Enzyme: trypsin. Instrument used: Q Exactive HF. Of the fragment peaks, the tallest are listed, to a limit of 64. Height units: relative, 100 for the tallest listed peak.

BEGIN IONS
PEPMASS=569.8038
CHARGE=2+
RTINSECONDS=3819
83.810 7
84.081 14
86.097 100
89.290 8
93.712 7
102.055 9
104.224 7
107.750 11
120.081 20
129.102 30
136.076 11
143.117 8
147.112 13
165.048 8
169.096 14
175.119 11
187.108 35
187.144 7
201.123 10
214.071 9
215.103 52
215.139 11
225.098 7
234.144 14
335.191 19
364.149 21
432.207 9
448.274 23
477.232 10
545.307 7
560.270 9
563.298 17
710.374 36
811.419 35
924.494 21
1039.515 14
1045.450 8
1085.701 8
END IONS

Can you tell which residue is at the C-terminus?
Lysine (K)

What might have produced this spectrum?
- VDLTFDLTSK [99%]

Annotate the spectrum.
ion	m/z
imm(K-NH3)	84.08
imm(L/I)	86.10
imm(F)	120.08
y1-H2O	129.10
y1	147.11
a2	187.11
internal LT-CO	187.14
b2	215.10
internal LT	215.14
y2	234.14
y3	335.19
internal TFD	364.15
y4	448.27
internal DLTF	477.23
y5	563.30
y6	710.37
y7	811.42
y8	924.49
y9	1039.52

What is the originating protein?
Uncharacterized protein (ASPBRDRAFT_178962, A0A1L9UH97), residues 98 to 107.